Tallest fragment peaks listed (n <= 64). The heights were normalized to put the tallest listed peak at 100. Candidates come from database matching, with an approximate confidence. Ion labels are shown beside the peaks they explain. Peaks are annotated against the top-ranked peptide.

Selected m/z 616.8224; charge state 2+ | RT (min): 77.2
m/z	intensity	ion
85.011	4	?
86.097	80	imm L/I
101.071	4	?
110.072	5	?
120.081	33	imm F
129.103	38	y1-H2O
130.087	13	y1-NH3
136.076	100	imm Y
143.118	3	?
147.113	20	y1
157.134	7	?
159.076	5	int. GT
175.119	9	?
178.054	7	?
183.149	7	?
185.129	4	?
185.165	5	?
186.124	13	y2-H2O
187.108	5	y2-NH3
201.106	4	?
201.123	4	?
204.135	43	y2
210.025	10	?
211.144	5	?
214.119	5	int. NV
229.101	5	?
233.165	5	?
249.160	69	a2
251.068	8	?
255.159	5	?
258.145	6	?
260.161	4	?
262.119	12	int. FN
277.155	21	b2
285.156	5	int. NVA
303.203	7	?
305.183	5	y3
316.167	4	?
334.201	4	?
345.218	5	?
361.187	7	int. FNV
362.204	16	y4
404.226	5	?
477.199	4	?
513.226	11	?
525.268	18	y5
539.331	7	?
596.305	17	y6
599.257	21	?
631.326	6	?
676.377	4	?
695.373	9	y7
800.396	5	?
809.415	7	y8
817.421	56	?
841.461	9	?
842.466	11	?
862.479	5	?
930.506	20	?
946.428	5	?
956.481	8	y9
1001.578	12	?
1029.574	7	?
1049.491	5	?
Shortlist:
1) YIFNVAYGTGK (high, 99%)
Mods: none | Elemental formula: C59H85N13O16 | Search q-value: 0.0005 | Neutral mass: 1231.630 Da
Looks chimeric with: RLAPTYDLVGK (2+), giving y3 303.203, b5 539.331, b7 817.421, b8 930.506, b9 1029.574

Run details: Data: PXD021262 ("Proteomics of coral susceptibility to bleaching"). Experimental condition: organism: Montipora capitata; material: coral tissue and skeletal matrix. The peptides come from proteins digested with trypsin. Fragment spectra were generated by HCD and measured on Q Exactive.